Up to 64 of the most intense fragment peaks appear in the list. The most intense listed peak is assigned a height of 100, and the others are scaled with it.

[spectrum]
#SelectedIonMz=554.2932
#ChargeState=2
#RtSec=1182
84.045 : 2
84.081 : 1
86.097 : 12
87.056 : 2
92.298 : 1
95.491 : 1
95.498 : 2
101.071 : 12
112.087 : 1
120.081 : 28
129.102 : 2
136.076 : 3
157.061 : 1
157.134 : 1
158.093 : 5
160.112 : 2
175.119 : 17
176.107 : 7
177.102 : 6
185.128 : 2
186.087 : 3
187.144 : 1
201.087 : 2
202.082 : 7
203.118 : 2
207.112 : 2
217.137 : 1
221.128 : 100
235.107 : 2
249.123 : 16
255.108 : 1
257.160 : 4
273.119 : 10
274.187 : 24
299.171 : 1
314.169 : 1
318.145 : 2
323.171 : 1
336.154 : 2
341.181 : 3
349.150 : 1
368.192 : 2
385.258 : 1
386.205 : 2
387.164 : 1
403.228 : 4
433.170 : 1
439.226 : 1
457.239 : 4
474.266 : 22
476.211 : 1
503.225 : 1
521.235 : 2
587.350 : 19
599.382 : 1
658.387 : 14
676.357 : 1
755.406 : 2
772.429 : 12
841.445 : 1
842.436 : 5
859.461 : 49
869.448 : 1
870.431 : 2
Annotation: 175.119: y1+ +R, 274.187: y2+ +V, 403.228: y3+ +E, 474.266: y4+ +A, 587.350: y5+ +I, 658.387: y6+ +A, 772.429: y7+ +N, 859.461: y8+ +S, 249.123: b2+ +TF, 336.154: b3+ +S, 521.235: b5+ +NA, 158.093: y1-NH3+, 257.160: y2-NH3+, 386.205: y3-NH3+, 457.239: y4-NH3+, 755.406: y7-NH3+, 841.445: y8-H2O+, 842.436: y8-NH3+, 318.145: b3-H2O+, 433.170: b4-NH3+, 503.225: b5-H2O+, 221.128: a2+, 157.134: int. AI-CO, 185.128: int. AI, 186.087: int. NA, 201.087: int. AE, 202.082: int. SN, 207.112: int. FS-CO, 235.107: int. FS, 255.108: int. SNA-H2O, 273.119: int. SNA, 299.171: int. NAI, 314.169: int. IAE, 349.150: int. FSN, 84.045: immonium E-H2O, 86.097: immonium L/I, 87.056: immonium N, 112.087: immonium R-NH3, 120.081: immonium F
First choice: TFSNAIAEVR
Estimated confidence: very high
Runners-up: none
PTMs: none | Theoretical neutral mass: 1106.5720 Da | Precursor error: -0.2 ppm | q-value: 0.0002 | Neutral mass: 1106.572 Da

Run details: Three runs acquired in data-dependent mode are present. Proteolytic enzyme: trypsin. Spectra were acquired by HCD fragmentation.